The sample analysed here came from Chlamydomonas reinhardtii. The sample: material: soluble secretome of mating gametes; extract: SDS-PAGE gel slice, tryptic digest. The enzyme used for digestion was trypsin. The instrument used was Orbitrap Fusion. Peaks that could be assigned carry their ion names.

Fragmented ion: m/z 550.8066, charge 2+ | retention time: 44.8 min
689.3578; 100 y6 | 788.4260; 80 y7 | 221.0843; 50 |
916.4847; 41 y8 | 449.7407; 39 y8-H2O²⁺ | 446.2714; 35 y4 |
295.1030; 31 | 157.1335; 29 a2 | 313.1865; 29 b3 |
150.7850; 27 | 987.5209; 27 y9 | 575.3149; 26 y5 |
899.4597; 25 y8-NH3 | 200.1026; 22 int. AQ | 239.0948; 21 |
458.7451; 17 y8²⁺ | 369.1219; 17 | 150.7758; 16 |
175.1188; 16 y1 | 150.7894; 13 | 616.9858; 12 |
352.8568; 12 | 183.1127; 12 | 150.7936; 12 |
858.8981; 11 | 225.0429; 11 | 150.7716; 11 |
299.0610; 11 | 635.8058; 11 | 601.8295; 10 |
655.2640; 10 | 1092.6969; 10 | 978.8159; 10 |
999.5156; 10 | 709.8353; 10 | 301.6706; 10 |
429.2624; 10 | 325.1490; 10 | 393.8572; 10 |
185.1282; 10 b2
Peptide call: LAQVNESIAR (0.99)
Molecular formula: C46H81N15O16; Precursor mass error: +0.1 ppm; Intensity explained: 57%; Measured neutral mass: 1099.599 Da